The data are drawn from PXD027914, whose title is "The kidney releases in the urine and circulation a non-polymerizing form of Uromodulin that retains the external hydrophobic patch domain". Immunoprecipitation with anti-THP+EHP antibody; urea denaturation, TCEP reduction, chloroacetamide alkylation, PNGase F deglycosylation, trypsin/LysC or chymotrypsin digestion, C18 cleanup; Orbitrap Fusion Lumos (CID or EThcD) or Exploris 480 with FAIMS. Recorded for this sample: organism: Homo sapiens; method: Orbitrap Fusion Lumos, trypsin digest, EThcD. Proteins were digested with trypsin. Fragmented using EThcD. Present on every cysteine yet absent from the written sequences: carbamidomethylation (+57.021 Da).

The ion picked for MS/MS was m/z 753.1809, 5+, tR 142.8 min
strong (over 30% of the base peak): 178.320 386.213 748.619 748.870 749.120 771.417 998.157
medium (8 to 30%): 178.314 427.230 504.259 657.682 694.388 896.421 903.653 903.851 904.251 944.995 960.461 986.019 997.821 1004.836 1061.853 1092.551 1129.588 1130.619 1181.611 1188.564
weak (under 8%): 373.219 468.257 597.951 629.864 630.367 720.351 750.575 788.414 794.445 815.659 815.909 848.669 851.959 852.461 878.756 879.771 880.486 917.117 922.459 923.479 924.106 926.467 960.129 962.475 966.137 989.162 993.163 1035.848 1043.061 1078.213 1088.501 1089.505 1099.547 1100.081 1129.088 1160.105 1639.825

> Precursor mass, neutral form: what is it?
A neutral mass of 3760.868 Da follows from (m/z − 1.00728) × 5.

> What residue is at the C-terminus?
Arginine, i.e. R.

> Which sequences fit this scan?
LAHELLADLHKETVDWVPNYDGTEMIPAVMPTR
Posterior probability: 0.99

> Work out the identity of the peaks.
y7	771.42
b26+++ iso1	998.16
y7++	386.21
b26+++	997.82
b25+++ iso1	960.46
c29+++	1092.55
c12++	694.39
b17+++	657.68
b17++	986.02
z21++	1188.56
c20++	1181.61
y16++	896.42
y4	504.26
c16++	945.00
c8	880.49
c15++ iso1	852.46
c14++	794.45
z24+++	924.11
b25+++	960.13
c18++	1043.06
c27+++	1035.85
y3	373.22
c19++	1100.08
c11++ iso1	630.37
c15++	851.96
z19++	1088.50
c11++	629.86
c4	468.26

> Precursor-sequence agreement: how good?
m/z calculated: 753.1791. Resulting error: +2.3 ppm.